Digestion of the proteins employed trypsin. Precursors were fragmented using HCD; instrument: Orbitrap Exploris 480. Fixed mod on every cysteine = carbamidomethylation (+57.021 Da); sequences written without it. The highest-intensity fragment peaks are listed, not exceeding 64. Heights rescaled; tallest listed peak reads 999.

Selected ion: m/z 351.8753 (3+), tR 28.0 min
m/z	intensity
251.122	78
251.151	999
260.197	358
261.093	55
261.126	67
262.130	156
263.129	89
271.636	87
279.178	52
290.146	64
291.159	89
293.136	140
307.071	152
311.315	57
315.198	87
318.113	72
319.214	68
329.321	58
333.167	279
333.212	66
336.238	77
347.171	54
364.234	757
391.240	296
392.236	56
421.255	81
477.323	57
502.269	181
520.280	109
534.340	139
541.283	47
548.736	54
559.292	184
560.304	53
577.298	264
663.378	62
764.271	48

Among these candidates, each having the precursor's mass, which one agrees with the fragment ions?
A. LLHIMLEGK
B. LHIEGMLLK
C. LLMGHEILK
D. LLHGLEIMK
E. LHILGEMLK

E, sequence LHILGEMLK. The number of matched b and y ions is 3 for A, 3 for B, 1 for C, 6 for D and 9 for E.

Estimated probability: 99%
Fragment matches: 260.197 is y2 | 391.240 is y3 | 520.280 is y4 | 577.298 is y5 | 251.151 is b2 | 364.234 is b3 | 477.323 is b4 | 534.340 is b5 | 663.378 is b6 | 502.269 is y4-H2O | 559.292 is y5-H2O | 336.238 is a3 | 318.113 is int GEM | 421.255 is int HILG